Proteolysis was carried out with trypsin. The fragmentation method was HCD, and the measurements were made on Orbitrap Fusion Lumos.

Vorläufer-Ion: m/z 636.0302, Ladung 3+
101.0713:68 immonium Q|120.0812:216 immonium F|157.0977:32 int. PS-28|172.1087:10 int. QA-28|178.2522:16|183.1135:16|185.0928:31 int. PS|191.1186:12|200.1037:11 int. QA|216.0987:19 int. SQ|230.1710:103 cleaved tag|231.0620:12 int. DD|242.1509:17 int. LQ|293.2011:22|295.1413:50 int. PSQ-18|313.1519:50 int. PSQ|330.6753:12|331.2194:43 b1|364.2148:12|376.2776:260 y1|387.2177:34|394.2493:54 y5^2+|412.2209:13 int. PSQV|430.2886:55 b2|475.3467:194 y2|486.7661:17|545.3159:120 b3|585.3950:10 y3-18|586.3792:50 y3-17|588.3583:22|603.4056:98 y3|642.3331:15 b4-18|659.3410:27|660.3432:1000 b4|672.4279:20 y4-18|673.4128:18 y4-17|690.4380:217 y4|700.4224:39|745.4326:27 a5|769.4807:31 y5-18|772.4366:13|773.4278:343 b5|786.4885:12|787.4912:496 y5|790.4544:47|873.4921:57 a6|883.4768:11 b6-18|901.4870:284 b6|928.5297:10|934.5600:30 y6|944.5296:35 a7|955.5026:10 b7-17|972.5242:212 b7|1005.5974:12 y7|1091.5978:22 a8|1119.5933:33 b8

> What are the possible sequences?
[TMT6plex]-TVDDLQAFPSQVK[TMT6plex] [99%]

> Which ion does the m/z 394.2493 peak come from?
m/z: 394.2493 | Ion: y5^2+ | Description: the last 5 residues (PSQVK), charge 2+

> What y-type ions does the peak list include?
y1, y2, y3, y4, y5, y6 and y7.